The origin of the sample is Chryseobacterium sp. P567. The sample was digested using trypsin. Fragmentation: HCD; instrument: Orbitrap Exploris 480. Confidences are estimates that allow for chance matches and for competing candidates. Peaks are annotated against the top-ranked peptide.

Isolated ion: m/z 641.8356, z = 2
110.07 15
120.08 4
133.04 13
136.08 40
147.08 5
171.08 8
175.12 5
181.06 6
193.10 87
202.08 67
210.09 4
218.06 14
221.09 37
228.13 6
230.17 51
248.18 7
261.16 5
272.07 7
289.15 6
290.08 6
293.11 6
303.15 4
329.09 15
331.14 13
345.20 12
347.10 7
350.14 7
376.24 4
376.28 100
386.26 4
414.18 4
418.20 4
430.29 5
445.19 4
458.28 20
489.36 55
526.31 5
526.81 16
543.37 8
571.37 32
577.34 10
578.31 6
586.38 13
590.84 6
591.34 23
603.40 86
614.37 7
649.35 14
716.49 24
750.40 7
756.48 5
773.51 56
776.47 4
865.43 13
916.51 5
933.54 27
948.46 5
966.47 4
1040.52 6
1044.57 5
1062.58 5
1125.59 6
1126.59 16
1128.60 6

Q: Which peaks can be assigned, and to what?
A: 133.04 [C(cam) immonium], 136.08 [Y immonium], 193.10 [a2], 218.06 [int C[Carbamidomethyl]G], 221.09 [b2], 228.13 [int LN], 230.17 [cleaved tag], 272.07 [int EC[Carbamidomethyl]-H2O], 290.08 [int EC[Carbamidomethyl]], 293.11 [int YE], 329.09 [int EC[Carbamidomethyl]G-H2O], 331.14 [int C[Carbamidomethyl]GL], 347.10 [int EC[Carbamidomethyl]G], 350.14 [b3], 376.28 [y1], 445.19 [int C[Carbamidomethyl]GLN], 489.36 [y2], 586.38 [y3-NH3], 603.40 [y3], 716.49 [y4], 756.48 [y5-NH3], 773.51 [y5], 916.51 [y6-NH3], 933.54 [y6], 1044.57 [y7-H2O], 1062.58 [y7]

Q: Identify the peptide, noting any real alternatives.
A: GYEC[Carbamidomethyl]GLNLK[TMT6plex]
P(correct): 99%
Alternatives: nothing close